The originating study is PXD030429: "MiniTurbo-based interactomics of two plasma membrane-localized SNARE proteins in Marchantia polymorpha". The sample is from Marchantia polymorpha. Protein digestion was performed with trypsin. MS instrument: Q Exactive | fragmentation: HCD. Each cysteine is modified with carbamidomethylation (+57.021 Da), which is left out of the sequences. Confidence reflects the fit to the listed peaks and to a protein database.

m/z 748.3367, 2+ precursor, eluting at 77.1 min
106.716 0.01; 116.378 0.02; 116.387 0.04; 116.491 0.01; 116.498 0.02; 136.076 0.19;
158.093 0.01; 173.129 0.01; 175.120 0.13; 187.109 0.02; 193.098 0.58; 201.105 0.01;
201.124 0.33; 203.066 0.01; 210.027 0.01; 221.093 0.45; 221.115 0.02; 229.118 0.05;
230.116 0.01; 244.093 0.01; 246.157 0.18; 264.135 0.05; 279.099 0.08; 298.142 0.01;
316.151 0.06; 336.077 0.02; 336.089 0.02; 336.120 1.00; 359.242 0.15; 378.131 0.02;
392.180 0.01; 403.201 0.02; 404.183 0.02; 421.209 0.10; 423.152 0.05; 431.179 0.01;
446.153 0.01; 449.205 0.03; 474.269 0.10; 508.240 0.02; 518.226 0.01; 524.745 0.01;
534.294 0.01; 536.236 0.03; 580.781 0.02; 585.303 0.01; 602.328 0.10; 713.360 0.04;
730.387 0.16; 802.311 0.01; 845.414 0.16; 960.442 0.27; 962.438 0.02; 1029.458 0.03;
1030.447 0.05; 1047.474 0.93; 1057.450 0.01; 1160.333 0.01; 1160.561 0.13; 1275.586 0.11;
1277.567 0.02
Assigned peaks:
| m/z | ion |
|---|---|
| 336.120 | b3 |
| 1047.474 | y9 |
| 193.098 | a2 |
| 221.093 | b2 |
| 201.124 | int(IS) |
| 960.442 | y8 |
| 136.076 | Imm-Y |
| 246.157 | y2 |
| 845.414 | y7 |
| 730.387 | y6 |
| 359.242 | y3 |
| 175.120 | y1 |
| 1160.561 | y10 |
| 1275.586 | y11 |
| 474.269 | y4 |
| 602.328 | y5 |
| 421.209 | a4 |
| 279.099 | int(YD) |
| 316.151 | int(DIS) |
| 229.118 | int(DI) |
| 1030.447 | y9-NH3 |
| 713.360 | y6-NH3 |
| 1029.458 | y9-H2O |
| 536.236 | b5 |
| 449.205 | b4 |
| 508.240 | a5 |
| 580.781 | y10(2+) |
| 173.129 | int(IS-CO) |
| 518.226 | b5-H2O |
| 431.179 | int(DISD) |
| 298.142 | int(DIS-H2O) |
| 244.093 | int(DQ) |
| 203.066 | int(SD) |
| 446.153 | int(SDDQ) |
| 585.303 | y5-NH3 |
| 392.180 | int(YDI) |
| 158.093 | y1-NH3 |
Sequence: GYDISDDQQDIAR
Confidence: 0.99
PTMs: none; Chemical formula: C61H94N18O26; Precursor error: +0.1 ppm; Intensity explained: 92%; Bond coverage: 11 of 12; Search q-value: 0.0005; Residues the ladder does not order: G1-Y2